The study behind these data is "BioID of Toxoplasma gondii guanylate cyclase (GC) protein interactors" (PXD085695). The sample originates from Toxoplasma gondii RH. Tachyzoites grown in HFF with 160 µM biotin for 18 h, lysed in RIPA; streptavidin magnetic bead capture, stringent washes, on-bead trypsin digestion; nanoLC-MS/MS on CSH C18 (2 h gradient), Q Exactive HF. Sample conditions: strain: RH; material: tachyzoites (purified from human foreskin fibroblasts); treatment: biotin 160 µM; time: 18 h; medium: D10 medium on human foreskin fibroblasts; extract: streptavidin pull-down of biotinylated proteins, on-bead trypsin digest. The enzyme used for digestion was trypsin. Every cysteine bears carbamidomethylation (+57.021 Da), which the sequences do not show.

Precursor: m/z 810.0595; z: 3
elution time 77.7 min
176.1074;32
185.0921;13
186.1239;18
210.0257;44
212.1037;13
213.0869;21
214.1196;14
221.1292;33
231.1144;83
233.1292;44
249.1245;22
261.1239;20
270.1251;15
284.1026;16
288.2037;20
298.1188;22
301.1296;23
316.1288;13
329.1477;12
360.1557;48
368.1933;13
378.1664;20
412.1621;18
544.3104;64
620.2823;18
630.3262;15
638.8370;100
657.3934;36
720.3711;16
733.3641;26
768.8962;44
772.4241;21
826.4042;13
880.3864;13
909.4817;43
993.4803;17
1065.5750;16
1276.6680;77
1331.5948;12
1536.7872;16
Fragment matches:
* 544.31 = y(5)
* 657.39 = y(6)
* 772.42 = y(7)
* 909.48 = y(8)
* 1065.58 = y(10)
* 1276.67 = y(12)
* 638.84 = y(12)²⁺
* 720.37 = y(13)²⁺
* 1536.79 = y(14)
* 768.90 = y(14)²⁺
* 826.40 = y(15)²⁺
* 249.12 = b(2)
* 378.17 = b(3)
* 630.33 = y(12)-NH3²⁺
* 231.11 = b(2)-H2O
* 360.16 = b(3)-H2O
* 221.13 = a(2)
* 185.09 = internal-PS
* 186.12 = internal-NV-CO
* 212.10 = internal-PN
* 213.09 = internal-DP
* 214.12 = internal-NV
* 233.13 = internal-PY-CO
* 261.12 = internal-PY
* 298.12 = internal-EW-H2O
* 301.13 = internal-WN
* 316.13 = internal-EW
* 329.15 = internal-NVD
* 368.19 = internal-PNGV
* 620.28 = internal-PNGVHD
Peptide matches:
- FTEWNVDPYPNGVHDLPSNVK (confident)
Molecular formula: C111H158N28O34 | Monoisotopic mass: 2427.1495 Da | Precursor mass error: +2.9 ppm | Intensity explained: 81% | Cleavages seen: 11 of 20 | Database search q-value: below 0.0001 | Observed mass: 2427.157 Da | Order not shown by the fragments: F1-T2, W4-V6, P10-N11, G12-V13, P17-K21